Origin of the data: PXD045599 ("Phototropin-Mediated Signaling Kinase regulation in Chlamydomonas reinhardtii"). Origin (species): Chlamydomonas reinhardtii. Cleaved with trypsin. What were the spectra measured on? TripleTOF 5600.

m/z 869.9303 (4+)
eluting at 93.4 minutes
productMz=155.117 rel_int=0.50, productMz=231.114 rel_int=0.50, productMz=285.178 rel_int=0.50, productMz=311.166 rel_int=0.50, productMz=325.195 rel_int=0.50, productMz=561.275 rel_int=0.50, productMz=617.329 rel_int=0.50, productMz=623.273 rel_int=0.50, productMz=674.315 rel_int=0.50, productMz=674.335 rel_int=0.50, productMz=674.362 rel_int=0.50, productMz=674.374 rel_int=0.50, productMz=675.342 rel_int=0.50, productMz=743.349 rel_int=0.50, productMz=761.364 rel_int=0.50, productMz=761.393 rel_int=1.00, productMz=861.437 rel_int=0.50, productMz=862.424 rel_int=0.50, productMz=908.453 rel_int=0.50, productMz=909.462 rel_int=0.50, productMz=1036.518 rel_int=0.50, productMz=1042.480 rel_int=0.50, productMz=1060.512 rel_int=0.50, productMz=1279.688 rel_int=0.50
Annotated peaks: 617.329 = y6; 674.362 = y7; 761.393 = y8; 908.453 = y9; 1036.518 = y10; 561.275 = b5; 1060.512 = b10; 1042.480 = b10-H2O; 909.462 = y9 isotope
Sequence: KADM(ox)VSPDLSLTNLESTFTNLM(ox)QFSGGENAVK
Confidence: 0.60
Could also be: none in contention
Observed mass: 3475.692 Da